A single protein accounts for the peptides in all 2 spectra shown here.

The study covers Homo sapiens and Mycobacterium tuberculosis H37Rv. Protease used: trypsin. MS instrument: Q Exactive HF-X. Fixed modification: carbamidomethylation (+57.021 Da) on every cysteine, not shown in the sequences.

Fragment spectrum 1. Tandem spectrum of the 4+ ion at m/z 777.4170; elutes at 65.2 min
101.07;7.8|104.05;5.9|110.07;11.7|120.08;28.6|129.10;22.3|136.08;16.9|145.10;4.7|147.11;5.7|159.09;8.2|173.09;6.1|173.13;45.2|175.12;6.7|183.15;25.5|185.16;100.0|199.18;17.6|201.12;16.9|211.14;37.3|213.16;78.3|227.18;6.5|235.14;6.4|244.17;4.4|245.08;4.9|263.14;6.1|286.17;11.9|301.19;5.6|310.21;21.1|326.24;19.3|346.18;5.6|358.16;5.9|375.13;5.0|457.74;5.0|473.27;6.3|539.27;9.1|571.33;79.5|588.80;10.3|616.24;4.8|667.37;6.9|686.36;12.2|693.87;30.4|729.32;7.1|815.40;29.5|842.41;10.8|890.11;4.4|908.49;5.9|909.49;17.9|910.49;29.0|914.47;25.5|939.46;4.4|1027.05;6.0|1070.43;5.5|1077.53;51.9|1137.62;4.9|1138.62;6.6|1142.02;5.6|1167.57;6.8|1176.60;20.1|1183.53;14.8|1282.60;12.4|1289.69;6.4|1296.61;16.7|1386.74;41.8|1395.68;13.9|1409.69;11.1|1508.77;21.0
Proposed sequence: IVLLDESFHPLN[Deamidated]ELVPLVYVEDPKGNR
Match confidence: 90%
Other contenders: none
Assignments:
110.07	Imm-H
120.08	Imm-F
136.08	Imm-Y
175.12	y1
183.15	int PL-CO
185.16	a2
199.18	int LL-CO
211.14	int PL
213.16	b2
227.18	int LL
235.14	int VY-CO
245.08	int DE
263.14	int VY
286.17	y5^2+
310.21	int LVP
326.24	b3
346.18	y3
358.16	int LDE
457.74	y8^2+
473.27	int PLVY
539.27	y9^2+
571.33	y5
588.80	y10^2+
667.37	int PLN[Deamidated]ELV
686.36	y6
693.87	y12^2+
815.40	y7
890.11	y23^3+
909.49	b16^2+
914.47	y8
1027.05	y18^2+
1077.53	y9
1137.62	b20-H2O^2+
1176.60	y10
1289.69	y11
1386.74	y12
1508.77	b13

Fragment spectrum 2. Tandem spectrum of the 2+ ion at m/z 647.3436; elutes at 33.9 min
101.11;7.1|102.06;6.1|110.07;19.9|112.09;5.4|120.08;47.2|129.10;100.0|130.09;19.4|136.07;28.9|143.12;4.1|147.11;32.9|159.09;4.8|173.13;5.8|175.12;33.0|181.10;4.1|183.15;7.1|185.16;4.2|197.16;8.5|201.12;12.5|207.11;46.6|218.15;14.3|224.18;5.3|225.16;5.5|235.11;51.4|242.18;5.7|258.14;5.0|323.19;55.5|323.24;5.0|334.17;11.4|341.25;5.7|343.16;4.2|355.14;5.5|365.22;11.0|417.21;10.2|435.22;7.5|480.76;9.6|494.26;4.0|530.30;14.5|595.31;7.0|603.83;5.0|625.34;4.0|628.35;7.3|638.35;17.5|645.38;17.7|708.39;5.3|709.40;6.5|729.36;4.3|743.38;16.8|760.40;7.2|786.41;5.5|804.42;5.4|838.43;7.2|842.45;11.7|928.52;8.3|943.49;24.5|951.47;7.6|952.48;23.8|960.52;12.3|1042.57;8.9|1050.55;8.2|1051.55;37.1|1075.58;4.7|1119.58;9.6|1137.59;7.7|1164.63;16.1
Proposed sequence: SFVTVDSNLRR
Match confidence: 90%
Other contenders: none
Assignments:
112.09	Imm-R-NH3
120.08	Imm-F
173.13	int VT-CO
175.12	y1
201.12	int VT
207.11	a2
235.11	b2
323.19	y5^2+
334.17	b3
417.21	b4-H2O
435.22	b4
480.76	y8^2+
530.30	y9^2+
603.83	y10^2+
628.35	y5-NH3
638.35	precursor-H2O^2+
645.38	y5
743.38	y6-NH3
760.40	y6
842.45	y7-NH3
943.49	y8-NH3
960.52	y8
1042.57	y9-NH3
1119.58	b10

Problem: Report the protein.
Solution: Alpha-2-macroglobulin (A2M, Q7SIH1, Bos taurus).